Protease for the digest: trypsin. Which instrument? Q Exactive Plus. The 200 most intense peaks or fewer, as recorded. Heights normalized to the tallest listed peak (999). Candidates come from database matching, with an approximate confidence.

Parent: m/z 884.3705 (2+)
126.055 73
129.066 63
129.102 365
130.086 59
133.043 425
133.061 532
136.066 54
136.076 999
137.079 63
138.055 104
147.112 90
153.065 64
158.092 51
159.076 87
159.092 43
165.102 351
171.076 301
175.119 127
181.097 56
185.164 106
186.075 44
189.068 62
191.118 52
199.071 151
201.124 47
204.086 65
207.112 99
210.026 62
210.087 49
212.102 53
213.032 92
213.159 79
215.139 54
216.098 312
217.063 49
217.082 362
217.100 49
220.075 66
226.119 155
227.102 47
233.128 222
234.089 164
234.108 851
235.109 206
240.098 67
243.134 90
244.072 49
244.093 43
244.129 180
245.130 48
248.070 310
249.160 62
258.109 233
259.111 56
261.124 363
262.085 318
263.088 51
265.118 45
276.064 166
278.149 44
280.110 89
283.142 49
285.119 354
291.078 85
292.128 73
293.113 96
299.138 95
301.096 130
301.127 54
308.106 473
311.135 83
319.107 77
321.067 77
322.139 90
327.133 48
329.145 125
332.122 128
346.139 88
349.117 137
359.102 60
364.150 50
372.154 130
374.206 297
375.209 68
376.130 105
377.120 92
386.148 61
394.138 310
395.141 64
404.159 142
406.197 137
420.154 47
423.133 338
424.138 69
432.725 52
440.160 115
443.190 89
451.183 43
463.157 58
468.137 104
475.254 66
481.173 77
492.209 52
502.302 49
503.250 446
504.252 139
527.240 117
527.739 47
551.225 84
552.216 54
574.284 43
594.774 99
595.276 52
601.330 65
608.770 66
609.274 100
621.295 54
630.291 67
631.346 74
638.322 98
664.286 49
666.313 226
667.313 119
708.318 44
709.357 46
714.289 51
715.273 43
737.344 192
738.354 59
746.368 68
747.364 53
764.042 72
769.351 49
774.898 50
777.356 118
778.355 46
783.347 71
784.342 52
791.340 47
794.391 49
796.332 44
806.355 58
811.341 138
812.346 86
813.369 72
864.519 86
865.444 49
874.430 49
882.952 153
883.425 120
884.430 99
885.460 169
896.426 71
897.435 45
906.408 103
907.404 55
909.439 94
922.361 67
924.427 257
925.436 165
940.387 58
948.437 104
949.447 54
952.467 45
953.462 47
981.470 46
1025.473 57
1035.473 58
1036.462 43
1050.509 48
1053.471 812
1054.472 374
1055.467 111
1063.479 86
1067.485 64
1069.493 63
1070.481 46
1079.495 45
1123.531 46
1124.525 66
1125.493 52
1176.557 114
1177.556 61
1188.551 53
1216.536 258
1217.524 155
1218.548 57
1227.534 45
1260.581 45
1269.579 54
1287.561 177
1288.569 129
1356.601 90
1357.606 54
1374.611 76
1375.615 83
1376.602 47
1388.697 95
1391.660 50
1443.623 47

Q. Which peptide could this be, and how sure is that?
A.
#1 FC(+57.02)DKPYLEYASC(+57.02)TN (prob. 0.99)

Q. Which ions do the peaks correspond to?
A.
mz,ion
136.076,Y immonium
234.108,y2
1053.471,b8
133.061,y1
308.106,b2
503.250,PYLE internal
133.043,C(cam) immonium
1054.472,b8 13C
217.082,y2-NH3
423.133,b3
216.098,y2-H2O
394.138,y3
374.206,PYL internal
1216.536,b9
924.427,b7
666.313,PYLEY internal
235.109,y2 13C
737.344,PYLEYA internal
1287.561,b10
925.436,b7 13C
1217.524,y10
404.159,C(+57.02)DK internal
504.252,PYLE internal 13C
811.341,b6
406.197,YLE internal
349.117,SC(+57.02)T internal
301.096,ASC(+57.02)-H2O internal
1288.569,b10 13C
667.313,PYLEY internal 13C
527.240,b8++
1055.467,b8 13C2
376.130,y3-H2O
906.408,b7-H2O
322.139,YAS internal
1356.601,b11-H2O
280.110,a2
346.139,EYA-H2O internal
812.346,b6 13C
551.225,b4
1375.615,b11 13C
319.107,ASC(+57.02) internal
481.173,y4
1374.611,b11
896.426,a7
783.347,a6
424.138,b3 13C
375.209,PYL internal 13C
608.770,b9++
395.141,y3 13C
137.079,Y immonium 13C
738.354,PYLEYA internal 13C
463.157,y4-H2O
1035.473,b8-H2O
1025.473,a8
907.404,b7-H2O 13C
1357.606,b11-H2O 13C
364.150,EYA internal
217.100,y2-H2O 13C
502.302,KPYL internal
527.739,b8++ 13C
420.154,ASC(+57.02)T internal
1443.623,y12-NH3
897.435,a7 13C
715.273,y6
451.183,EYAS internal